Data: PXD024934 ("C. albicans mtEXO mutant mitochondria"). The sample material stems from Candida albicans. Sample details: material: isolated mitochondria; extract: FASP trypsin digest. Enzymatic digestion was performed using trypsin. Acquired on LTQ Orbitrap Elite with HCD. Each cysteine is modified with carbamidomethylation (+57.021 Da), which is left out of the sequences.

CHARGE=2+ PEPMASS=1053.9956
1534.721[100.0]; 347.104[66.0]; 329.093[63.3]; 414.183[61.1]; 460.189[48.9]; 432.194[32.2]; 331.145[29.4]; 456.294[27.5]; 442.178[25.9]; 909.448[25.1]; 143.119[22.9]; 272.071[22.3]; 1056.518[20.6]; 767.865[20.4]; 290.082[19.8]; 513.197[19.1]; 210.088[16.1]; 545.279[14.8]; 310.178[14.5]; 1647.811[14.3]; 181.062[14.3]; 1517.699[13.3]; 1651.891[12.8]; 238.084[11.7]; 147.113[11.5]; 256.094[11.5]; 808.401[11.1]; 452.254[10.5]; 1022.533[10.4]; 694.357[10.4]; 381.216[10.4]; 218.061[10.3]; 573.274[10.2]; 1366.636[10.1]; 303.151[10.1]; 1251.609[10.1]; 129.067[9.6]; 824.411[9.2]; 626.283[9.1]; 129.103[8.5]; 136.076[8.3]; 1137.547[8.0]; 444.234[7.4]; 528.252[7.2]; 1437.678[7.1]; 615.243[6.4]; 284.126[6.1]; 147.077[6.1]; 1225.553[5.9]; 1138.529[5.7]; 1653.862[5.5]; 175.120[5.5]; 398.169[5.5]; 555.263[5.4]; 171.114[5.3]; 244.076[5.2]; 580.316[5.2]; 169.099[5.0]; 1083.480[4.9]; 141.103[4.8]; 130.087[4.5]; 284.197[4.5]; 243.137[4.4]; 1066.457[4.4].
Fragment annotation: {"147.113": "y1", "310.178": "y2", "381.216": "y3", "452.254": "y4", "580.316": "y5", "694.357": "y6", "808.401": "y7", "909.448": "y8", "1022.533": "y9", "1251.609": "y11", "1366.636": "y12", "1437.678": "y13", "1534.721": "y14", "767.865": "y14^2", "1647.811": "y15", "824.411": "y15^2", "290.082": "b2", "347.104": "b3", "460.189": "b4", "573.274": "b5", "129.103": "y1-H2O", "130.087": "y1-NH3", "1517.699": "y14-NH3", "272.071": "b2-H2O", "329.093": "b3-H2O", "442.178": "b4-H2O", "555.263": "b5-H2O", "432.194": "a4", "545.279": "a5", "141.103": "internal PA-CO", "143.119": "internal GI-CO", "169.099": "internal PA", "171.114": "internal GI", "218.061": "internal CG", "284.126": "internal PAD", "284.197": "internal GIL", "331.145": "internal CGI", "398.169": "internal PADN", "444.234": "internal CGIL", "513.197": "internal PADND", "626.283": "internal PADNDI", "136.076": "Y immonium"}
Best match: ECGILPADNDITNNQAAYK (confident, 99%)
Mods: only the fixed ones
Formula: C88H139N25O33S
Theoretical neutral mass: 2105.9688 Da
Explained intensity: 74%
Backbone bonds with an ion: 16 of 18
Residues whose order the peaks leave open: E1-C2, N9-D10